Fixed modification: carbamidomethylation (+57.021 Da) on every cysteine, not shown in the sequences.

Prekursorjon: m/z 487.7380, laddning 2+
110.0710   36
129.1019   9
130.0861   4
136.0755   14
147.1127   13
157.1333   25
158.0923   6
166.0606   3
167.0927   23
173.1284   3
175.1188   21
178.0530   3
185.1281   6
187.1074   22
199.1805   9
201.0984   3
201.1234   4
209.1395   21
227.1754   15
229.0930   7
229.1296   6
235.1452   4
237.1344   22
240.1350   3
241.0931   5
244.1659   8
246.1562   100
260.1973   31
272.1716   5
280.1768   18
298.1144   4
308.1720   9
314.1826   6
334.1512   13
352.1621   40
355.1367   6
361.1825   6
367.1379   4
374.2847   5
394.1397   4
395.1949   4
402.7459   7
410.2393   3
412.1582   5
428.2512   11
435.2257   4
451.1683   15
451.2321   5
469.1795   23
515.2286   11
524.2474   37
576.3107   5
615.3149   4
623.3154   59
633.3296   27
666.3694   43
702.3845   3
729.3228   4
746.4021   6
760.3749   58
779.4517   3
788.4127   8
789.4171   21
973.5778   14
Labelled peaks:
246.1562,y2
623.3154,y5
760.3749,y6
352.1621,b3
524.2474,y4
110.0710,Imm-H
187.1074,a2
237.1344,internal VH
209.1395,internal VH-CO
175.1188,y1
136.0755,Imm-Y
334.1512,b3-H2O
515.2286,internal HVYD
361.1825,y3
229.1296,y2-NH3
158.0923,y1-NH3
451.2321,b4
729.3228,b6
Proposed peptide: DVHVYDAR (confidence 0.99)
Mods: none; Calculated monoisotopic mass: 973.4617 Da; Precursor error: -0.3 ppm; Bonds covered: 6 of 7; From protein: WD repeat-containing protein 76 (Wdr76, A6PWY4); Position in protein: 468-475; Species: Mus musculus; Precursor neutral mass: 973.461 Da

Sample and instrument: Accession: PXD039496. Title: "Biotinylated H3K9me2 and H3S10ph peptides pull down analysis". Source organism: Mus musculus. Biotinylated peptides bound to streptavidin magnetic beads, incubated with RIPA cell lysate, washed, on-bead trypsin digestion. Sample conditions: strain: EGFP-SSC cell line; material: spermatogonial stem cell lysate; treatment: H3K9me2 peptide bait; time: 48 h differentiation co-culture; extract: biotin-streptavidin peptide pull-down, on-bead digest. Digest: trypsin. Data acquired on Orbitrap Fusion Lumos. Peaks come from MaxQuant's processed lists, in which most multiply charged fragments are given as 1+.